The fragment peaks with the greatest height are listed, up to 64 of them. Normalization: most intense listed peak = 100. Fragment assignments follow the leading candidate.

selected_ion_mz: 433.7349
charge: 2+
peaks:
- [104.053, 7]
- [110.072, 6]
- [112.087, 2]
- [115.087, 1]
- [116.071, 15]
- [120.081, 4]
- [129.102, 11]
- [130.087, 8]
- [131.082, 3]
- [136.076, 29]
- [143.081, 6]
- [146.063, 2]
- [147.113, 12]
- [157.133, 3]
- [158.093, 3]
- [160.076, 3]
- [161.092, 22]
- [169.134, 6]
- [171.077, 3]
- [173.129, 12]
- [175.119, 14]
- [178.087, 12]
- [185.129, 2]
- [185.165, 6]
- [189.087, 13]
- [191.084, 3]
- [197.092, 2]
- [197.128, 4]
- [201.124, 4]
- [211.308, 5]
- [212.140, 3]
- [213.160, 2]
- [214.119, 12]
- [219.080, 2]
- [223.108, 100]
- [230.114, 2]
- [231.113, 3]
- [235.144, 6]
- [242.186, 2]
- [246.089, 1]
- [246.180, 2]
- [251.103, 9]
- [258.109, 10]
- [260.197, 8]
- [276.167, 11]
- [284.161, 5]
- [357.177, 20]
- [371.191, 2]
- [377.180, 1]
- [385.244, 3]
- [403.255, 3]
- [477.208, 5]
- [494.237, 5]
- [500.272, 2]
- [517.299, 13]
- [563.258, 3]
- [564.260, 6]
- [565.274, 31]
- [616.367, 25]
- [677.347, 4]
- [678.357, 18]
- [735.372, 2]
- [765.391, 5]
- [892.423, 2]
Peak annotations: y1+ +K (147.113), y2+ +L (260.197), y3+ +E[Methyl] (403.255), y4+ +N (517.299), y5+ +V (616.367), b2+ +SY (251.103), y1-H2O+ (129.102), y1-NH3+ (130.087), y2-H2O+ (242.186), y3-H2O+ (385.244), y4-NH3+ (500.272), a2+ (223.108), internal-VNE[Methyl] (357.177), internal-NE[Methyl]L (371.191), internal-YVN (377.180), imm. Y (136.076)
Candidate peptides:
  SYVNE[Methyl]LK | fairly confident, 90%
Modified residues: methylation on E5; Error: +0.8 ppm; Bond coverage: 5 of 6; Protein's organism: Bacillus subtilis; Observed mass: 865.455 Da; Residues whose order the peaks leave open: S1-Y2

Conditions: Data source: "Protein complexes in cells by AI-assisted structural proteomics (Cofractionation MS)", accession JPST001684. Derived from Bacillus subtilis subsp. subtilis str. 168. Sample details: strain: 168. Proteins were subjected to digestion with trypsin. Acquired on Q Exactive.